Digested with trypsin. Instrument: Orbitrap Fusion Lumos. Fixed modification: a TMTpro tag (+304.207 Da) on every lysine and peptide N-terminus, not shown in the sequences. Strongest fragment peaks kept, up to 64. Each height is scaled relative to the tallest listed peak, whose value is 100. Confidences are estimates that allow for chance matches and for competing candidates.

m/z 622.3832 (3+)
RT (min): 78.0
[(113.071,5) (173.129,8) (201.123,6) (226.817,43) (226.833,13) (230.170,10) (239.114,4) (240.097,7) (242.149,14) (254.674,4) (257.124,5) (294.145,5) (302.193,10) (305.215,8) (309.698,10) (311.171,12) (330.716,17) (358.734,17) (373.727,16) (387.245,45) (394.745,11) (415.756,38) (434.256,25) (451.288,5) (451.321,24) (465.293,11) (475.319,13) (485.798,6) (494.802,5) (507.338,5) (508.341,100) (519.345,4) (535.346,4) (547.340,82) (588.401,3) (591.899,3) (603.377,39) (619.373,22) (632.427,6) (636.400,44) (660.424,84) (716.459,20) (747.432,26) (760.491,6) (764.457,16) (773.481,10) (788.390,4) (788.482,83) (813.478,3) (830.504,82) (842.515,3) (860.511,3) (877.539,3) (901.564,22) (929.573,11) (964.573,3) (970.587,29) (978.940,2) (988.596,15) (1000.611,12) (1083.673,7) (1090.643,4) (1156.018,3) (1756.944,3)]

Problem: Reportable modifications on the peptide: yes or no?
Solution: Nope.

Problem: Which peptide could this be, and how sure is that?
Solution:
* ELLQLSLQQGK [0.99]

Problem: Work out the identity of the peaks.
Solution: internal LS-CO 173.129 | internal LS 201.123 | internal LQ 242.149 | y(2)++ 254.674 | internal QQ 257.124 | intact tag 305.215 | b(1) 434.256 | y(1) 451.321 | y(2) 508.341 | a(2) 519.345 | b(2) 547.340 | y(3)-NH3 619.373 | a(3) 632.427 | y(3) 636.400 | b(3) 660.424 | y(4)-NH3 747.432 | a(4) 760.491 | y(4) 764.457 | b(4) 788.482 | y(5)-NH3 860.511 | y(5) 877.539 | b(5) 901.564 | y(6) 964.573 | b(6)-H2O 970.587 | b(6) 988.596 | b(7)-H2O 1083.673